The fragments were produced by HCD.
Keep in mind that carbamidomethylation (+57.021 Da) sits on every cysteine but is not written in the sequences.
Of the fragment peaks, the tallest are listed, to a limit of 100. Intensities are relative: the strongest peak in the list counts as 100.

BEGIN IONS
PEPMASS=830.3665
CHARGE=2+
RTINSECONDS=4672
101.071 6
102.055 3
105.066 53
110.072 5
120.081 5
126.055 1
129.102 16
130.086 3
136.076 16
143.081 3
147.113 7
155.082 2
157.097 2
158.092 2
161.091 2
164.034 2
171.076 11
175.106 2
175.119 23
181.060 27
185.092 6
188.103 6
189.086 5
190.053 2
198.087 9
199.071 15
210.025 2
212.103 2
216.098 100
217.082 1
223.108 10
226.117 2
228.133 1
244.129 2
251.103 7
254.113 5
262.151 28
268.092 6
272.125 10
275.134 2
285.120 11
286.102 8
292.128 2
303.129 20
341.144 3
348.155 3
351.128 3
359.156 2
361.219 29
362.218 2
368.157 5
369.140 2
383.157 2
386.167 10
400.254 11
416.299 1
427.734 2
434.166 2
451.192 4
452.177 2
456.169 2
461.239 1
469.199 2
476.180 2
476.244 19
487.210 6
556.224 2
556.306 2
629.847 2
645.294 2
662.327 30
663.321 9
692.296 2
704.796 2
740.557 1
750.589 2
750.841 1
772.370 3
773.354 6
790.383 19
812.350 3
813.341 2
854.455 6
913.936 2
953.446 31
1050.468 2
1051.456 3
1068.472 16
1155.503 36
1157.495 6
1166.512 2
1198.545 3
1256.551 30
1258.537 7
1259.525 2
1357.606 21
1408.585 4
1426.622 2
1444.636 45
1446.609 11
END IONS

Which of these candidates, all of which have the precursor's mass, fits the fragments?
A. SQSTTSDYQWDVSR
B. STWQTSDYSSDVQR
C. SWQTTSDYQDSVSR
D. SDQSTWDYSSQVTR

The answer is A. Matched b and y ions per candidate: 14 for A, 3 for B, 5 for C and 1 for D.

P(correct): 99%
Fragment annotation:
101.071: Imm-Q
136.076: Imm-Y
158.092: y1-NH3+
161.091: int ST-CO
171.076: int ST-H2O
175.119: y1+
188.103: a2+
189.086: int ST
198.087: b2-H2O+
199.071: b2-NH3+
216.098: b2+
262.151: y2+
275.134: a3+
285.120: b3-H2O+
286.102: b3-NH3+
292.128: int YQ
303.129: b3+
361.219: y3+
386.167: b4-H2O+
476.244: y4+
487.210: b5-H2O+
645.294: y5-NH3+
662.327: y5+
772.370: y6-H2O+
773.354: y6-NH3+
790.383: y6+
953.446: y7+
1050.468: y8-H2O+
1051.456: y8-NH3+
1068.472: y8+
1155.503: y9+
1256.551: y10+
1357.606: y11+
1426.622: y12-H2O+
1444.636: y12+